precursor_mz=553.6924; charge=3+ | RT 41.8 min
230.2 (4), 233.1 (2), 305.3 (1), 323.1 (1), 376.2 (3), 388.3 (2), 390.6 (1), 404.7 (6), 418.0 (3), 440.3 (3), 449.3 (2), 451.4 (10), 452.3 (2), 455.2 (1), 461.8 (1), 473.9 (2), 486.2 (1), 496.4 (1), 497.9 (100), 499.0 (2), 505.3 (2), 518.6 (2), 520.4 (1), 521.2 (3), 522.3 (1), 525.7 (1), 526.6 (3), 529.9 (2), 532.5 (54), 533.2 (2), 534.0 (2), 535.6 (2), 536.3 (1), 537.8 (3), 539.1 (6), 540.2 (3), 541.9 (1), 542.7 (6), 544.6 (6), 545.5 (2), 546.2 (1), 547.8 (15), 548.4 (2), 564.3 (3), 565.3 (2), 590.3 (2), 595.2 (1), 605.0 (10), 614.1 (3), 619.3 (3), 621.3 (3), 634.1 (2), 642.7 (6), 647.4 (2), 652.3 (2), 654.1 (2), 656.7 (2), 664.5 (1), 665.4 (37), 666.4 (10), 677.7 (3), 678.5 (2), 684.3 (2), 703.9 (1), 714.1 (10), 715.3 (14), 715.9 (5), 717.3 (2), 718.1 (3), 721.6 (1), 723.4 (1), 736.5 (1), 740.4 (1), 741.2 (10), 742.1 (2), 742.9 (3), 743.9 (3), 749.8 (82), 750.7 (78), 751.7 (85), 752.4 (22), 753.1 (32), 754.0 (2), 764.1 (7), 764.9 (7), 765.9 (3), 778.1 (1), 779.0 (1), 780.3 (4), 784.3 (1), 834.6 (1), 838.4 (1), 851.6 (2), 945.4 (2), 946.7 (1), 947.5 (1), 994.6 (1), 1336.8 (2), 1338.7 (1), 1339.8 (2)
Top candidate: (tmtpro)-AK(tmtpro)ADTLK(tmtpro)
Estimated probability: 99%
PTMs: a TMTpro tag on the N-terminus, a TMTpro tag on K2 and a TMTpro tag on K7; Monoisotopic mass: 1658.0548 Da; Precursor error: +0.3 ppm; Bonds covered: 5 of 6; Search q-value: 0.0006; Protein match: E3 SUMO-protein ligase RanBP2 (RANBP2, P49792); Residues: 2724-2730; Measured neutral mass: 1658.055 Da; Order not fixed by the main ion series: K2-A3
Fragment matches: b1+ = 376.2 | b3++ = 440.3 | y1+ = 451.4 | y1+ iso1 = 452.3 | b4++ = 497.9 | precursor-H2O+++ = 547.8 | b5++ = 548.4 | y2+ = 564.3 | b6++ = 605.0 | y6++ = 642.7 | y3+ = 665.4 | y3+ iso1 = 666.4 | y4+ = 780.3

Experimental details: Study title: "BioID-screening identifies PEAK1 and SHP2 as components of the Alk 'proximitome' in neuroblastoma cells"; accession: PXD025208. The sample was taken from Homo sapiens. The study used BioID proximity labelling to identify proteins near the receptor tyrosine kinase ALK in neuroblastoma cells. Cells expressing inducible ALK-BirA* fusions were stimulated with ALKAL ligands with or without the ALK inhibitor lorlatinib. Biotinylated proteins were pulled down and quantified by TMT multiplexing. Experimental condition: strain: neuroblastoma cell line expressing inducible ALK-BirA*; material: cells; extract: streptavidin pull-down of biotinylated proteins. The peptides result from digestion with trypsin. Precursors were fragmented using CID; instrument: Orbitrap Fusion Lumos. Fragment tolerance: 0.5 m/z.